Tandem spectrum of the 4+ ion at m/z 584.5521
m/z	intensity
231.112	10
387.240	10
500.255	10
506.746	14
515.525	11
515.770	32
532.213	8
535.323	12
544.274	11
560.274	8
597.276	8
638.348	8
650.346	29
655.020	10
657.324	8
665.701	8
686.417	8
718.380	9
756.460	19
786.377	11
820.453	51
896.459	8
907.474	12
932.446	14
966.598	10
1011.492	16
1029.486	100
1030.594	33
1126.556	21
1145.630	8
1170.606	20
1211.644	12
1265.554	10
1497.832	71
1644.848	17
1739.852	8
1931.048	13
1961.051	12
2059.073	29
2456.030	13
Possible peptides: {"EFPGFLENQKDPLAVDKIM[Oxidation]K": "very likely, 85%", "anything else": "long shot, 15%"}
Precursor error: -5.8 ppm; Matched intensity: 29%; Bond coverage: 6 of 19; Protein: Protein S100-A10 (S100A10, P60903); Species: Homo sapiens; Observed mass: 2334.179 Da; Order taken from the database: E1-F2, P3-L6, E7-D11, P12-L13, A14-V15, K17-K20
Matched peaks: 515.53: y18 4+, 535.32: y4, 544.27: PGFLE internal, 650.35: y5, 756.46: y7-CH4SO, 820.45: y7, 1030.59: y9, 1644.85: y14, 2059.07: y18

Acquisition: organism=Homo sapiens. The study examines protein persulfidation and total proteome changes in esophageal epithelium across healthy squamous, reflux-exposed (GERD) and metaplastic (Barrett's esophagus) tissue from patients. Experimental models altering hydrogen sulfide levels are also used. The sample was digested using trypsin. Instrument for these spectra: timsTOF Pro 2.